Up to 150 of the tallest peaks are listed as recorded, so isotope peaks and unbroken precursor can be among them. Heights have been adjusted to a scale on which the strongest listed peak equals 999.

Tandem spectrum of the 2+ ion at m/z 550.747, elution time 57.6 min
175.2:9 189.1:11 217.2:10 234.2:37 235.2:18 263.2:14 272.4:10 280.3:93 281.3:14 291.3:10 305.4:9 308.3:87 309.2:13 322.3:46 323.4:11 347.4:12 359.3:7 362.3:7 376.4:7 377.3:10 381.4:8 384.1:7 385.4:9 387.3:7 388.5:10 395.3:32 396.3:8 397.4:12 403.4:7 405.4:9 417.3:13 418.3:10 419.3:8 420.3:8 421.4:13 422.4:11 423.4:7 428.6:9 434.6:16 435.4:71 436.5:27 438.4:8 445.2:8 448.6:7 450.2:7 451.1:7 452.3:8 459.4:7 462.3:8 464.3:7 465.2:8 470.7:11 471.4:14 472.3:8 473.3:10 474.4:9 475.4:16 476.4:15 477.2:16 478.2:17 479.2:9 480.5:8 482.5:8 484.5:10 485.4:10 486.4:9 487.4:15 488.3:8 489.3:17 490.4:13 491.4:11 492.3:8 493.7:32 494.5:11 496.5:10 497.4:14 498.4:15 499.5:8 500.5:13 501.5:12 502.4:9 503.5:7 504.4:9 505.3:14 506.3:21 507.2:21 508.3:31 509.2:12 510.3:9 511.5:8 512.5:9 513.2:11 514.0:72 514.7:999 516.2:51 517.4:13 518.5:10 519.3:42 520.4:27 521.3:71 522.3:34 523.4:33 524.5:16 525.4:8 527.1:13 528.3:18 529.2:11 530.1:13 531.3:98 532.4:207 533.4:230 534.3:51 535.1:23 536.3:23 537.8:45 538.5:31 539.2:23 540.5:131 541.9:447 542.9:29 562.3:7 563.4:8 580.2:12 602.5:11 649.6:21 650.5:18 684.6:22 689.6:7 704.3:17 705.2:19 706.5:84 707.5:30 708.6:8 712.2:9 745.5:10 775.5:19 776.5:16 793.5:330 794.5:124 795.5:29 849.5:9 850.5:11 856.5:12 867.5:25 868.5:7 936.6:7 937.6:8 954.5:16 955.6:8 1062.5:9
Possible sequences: {"C(cam)FSGQC(pam)ISK": 0.90}
PTMs: carbamidomethylation on C1 and propionamide on C6
Elemental formula: C45H73N13O15S2
Theoretical neutral mass: 1099.4791 Da
Explained intensity: 28%
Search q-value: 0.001
Protein match: Complement component C7 (C7, P10643)
Residues: 91-99
Organism: Homo sapiens
Precursor neutral mass: 1099.479 Da
Order not fixed by the main ion series: C1-F2, C6-I7, S8-K9
Ions assigned: y2 at 234.2 | y4 at 521.3 | y5 at 649.6 | y6 at 706.5 | y7 at 793.5 | b2 at 308.3 | b3 at 395.3 | b7 at 867.5 | a2 at 280.3 | p-H2O++ at 541.9 | b3 isotope at 396.3 | y6 isotope at 707.5 | y7 isotope at 794.5 | b7 isotope at 868.5

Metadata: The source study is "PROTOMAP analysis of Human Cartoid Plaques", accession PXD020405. The biological material was derived from Homo sapiens. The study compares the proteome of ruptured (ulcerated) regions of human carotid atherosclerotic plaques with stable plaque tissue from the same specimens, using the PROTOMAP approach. Experimental condition: material: carotid atherosclerotic plaque tissue; clinical group: carotid atherosclerosis; method: SDS-PAGE in-gel tryptic digest, label-free LC-MS/MS; fraction: gel band 5. Protein cleavage by trypsin. Fragmentation type: CID. Expect fragment mass errors of up to 0.5 m/z.